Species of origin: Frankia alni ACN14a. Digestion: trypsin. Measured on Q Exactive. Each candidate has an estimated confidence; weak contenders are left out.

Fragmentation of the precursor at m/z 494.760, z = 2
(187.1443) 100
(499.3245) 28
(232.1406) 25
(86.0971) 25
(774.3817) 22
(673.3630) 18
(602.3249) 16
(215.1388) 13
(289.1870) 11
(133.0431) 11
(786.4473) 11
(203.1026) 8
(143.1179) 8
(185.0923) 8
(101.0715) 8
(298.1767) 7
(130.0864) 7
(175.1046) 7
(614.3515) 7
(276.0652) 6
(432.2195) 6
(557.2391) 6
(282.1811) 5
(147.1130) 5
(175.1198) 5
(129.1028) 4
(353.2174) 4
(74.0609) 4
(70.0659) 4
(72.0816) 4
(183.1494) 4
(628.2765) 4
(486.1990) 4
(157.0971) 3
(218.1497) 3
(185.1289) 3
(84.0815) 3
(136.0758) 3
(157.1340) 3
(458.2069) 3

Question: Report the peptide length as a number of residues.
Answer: A total of 9 residues.

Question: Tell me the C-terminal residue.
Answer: Lysine [K].

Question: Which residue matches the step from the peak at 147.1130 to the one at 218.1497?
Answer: The two peaks differ by 71.0367; this matches alanine (A), residue mass 71.0371.

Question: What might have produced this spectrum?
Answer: {"TLC[Carbamidomethyl]DPIAAK": "confident"}

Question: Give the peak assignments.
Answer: y1 at 147.1130 | y2 at 218.1497 | y3 at 289.1870 | y5 at 499.3245 | y6 at 614.3515 | y7 at 774.3817 | b2 at 215.1388 | y1-H2O at 129.1028 | y1-NH3 at 130.0864 | a1 at 74.0609 | a2 at 187.1443 | internal IA-CO at 157.1340 | internal IA at 185.1289 | internal C[Carbamidomethyl]D at 276.0652 | internal PIA at 282.1811 | internal PIAA at 353.2174 | internal LC[Carbamidomethyl]DP at 486.1990 | immonium P at 70.0659 | immonium K-NH3 at 84.0815 | immonium L/I at 86.0971 | immonium C(cam) at 133.0431
Further peaks fit a co-eluting peptide: TTLAGLGAER (2+, m/z 494.78): y1 at 175.1198 | b2 at 203.1026 | y4 at 432.2195 | y6 at 602.3249 | y7 at 673.3630 | y8 at 786.4473